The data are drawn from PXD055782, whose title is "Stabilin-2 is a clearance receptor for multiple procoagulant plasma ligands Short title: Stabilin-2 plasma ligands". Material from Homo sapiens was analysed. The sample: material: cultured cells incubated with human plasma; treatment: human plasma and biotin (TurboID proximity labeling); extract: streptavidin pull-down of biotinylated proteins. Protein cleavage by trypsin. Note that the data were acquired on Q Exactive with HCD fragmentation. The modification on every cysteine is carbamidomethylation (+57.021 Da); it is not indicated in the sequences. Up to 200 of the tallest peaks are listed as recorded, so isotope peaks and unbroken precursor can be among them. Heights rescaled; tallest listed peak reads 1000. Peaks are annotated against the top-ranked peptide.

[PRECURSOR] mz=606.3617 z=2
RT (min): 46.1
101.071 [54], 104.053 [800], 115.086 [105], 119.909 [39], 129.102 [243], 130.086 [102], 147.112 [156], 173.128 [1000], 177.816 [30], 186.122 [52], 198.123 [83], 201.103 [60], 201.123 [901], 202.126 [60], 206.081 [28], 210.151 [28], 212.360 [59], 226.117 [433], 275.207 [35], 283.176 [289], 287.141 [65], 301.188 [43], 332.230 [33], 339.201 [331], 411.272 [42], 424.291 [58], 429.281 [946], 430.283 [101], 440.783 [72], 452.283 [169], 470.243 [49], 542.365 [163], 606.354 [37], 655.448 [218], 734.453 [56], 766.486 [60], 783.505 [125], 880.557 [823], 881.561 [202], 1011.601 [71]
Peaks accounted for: 147.112 y1 | 275.207 y2 | 332.230 y3 | 429.281 y4 | 542.365 y5 | 655.448 y6 | 783.505 y7 | 880.557 y8 | 440.783 y8^2 | 1011.601 y9 | 201.123 b2 | 129.102 y1-H2O | 130.086 y1-NH3 | 411.272 y4-H2O | 766.486 y7-NH3 | 173.128 a2 | 186.122 internal GK | 198.123 internal PQ-CO | 226.117 internal PQ | 283.176 internal PGK | 339.201 internal PQI | 452.283 internal PQII | 470.243 internal LMPQ | 101.071 imm Q | 104.053 imm M | 202.126 b2 iso1 | 430.283 y4 iso1 | 881.561 y8 iso1
ID: SLMPQIIPGKK (99%)
Modifications: none | Precursor mass error: -1.6 ppm | Intensity explained: 93% | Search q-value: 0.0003 | Source protein: Protein O-mannosyl-transferase TMTC3 (TMTC3, Q6ZXV5) | Protein positions: 508-518 | Species: Homo sapiens | Measured neutral mass: 1210.709 Da